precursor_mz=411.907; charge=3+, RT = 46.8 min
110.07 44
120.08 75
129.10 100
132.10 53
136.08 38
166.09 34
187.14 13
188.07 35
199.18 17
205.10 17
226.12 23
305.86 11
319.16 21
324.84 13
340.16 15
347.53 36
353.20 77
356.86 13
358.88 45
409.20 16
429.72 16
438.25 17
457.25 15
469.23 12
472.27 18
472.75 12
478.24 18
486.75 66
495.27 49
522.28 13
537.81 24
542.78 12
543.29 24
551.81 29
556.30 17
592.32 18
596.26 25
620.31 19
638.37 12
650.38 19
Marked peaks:
mz,ion
132.10,y1+
409.20,b3+
205.10,b3++
522.28,b4+
650.38,b5+
438.25,b7++
495.27,b8++
551.81,b9++
486.75,b8-NH3++
340.16,PQN internal
110.07,immonium H
Assignment: HRDLKPQNLL
Probability correct: 50%
Lower-ranked matches: HRDIKPQNLL (50%)
Mass alone cannot separate the I and L versions.

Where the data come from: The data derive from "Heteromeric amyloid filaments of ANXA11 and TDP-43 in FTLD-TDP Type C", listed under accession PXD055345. This one is from Homo sapiens. Recorded for this sample: material: prefrontal cortex, sarkosyl-insoluble filament extract; clinical group: FTLD-TDP type C; extract: sarkosyl-insoluble, chymotrypsin digest; fraction: 4. The peptides result from digestion with chymotrypsin. Fragmentation by HCD; spectra measured on Q Exactive Plus.